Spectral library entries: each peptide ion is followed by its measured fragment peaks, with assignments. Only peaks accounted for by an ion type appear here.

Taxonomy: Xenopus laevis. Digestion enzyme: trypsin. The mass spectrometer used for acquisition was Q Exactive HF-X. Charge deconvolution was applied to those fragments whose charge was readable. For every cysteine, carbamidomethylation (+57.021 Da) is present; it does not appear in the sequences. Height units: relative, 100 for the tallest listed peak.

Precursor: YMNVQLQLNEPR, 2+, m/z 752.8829
101.071 17 Q immonium
102.055 24 E immonium
136.076 86 Y immonium
175.119 27 y1
267.115 54 a2
272.172 56 y2
295.111 40 b2
409.153 45 b3
628.342 17 y5
756.395 43 y6
869.480 52 y7
980.512 19 y8-NH3
997.542 100 y8
1096.613 20 y9
1210.653 40 y10
Posterior probability: 99%

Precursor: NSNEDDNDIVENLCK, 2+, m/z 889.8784
129.102 83 y1-H2O
202.082 56 b2
307.143 60 y2
420.225 16 y3
534.269 68 y4
663.311 100 y5
762.381 73 y6
990.489 22 y8
Posterior probability: 99%

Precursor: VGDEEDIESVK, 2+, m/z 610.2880
102.055 7 E immonium
129.102 29 a2
130.086 7 y1-NH3
147.113 19 y1
157.097 22 b2
173.056 7 internal-GD
217.082 4 internal-ES
245.077 13 internal-DE
246.181 3 y2
272.124 17 b3
302.098 6 internal-GDE
333.213 18 y3
373.171 5 a4
374.119 4 internal-DEE
401.166 4 b4
431.142 3 internal-GDEE
444.248 4 y4-H2O
462.257 18 y4
575.338 17 y5
690.367 27 y6
801.399 5 y7-H2O
819.410 32 y7
930.443 7 y8-H2O
948.456 22 y8
956.383 3 b9-H2O
974.392 6 b9
1063.478 30 y9
1102.487 5 y10-H2O
1120.500 100 y10
Posterior probability: 99%